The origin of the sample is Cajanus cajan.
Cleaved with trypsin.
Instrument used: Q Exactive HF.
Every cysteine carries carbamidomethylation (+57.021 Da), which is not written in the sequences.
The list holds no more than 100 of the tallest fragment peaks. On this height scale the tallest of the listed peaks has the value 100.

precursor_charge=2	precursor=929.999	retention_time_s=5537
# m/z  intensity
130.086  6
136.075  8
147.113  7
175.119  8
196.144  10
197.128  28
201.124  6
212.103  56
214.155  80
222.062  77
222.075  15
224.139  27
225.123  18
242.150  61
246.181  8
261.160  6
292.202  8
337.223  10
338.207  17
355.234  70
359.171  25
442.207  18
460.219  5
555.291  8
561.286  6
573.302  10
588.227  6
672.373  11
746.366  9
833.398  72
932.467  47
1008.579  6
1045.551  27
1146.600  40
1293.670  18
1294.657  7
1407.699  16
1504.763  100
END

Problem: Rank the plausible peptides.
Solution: QLLPNFTLVSGQEDAVK
Estimated probability: 99%

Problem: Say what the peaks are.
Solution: 1504.763 -> y14 | 214.155 -> a2 | 833.398 -> y8 | 355.234 -> b3 | 242.150 -> b2 | 212.103 -> internal PN | 932.467 -> y9 | 1146.600 -> y11 | 1045.551 -> y10 | 224.139 -> b2-H2O | 359.171 -> internal PNF | 1293.670 -> y12 | 225.123 -> b2-NH3 | 338.207 -> b3-NH3 | 1407.699 -> y13 | 672.373 -> internal PNFTLV | 337.223 -> b3-H2O | 573.302 -> internal PNFTL | 746.366 -> y7 | 246.181 -> y2 | 147.113 -> y1 | 1008.579 -> b9-H2O | 561.286 -> y5 | 130.086 -> y1-NH3 | 460.219 -> internal PNFT

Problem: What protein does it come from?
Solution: Metallo-beta-lactamase domain-containing protein (KK1_002444, A0A151SN07), residues 254 to 270.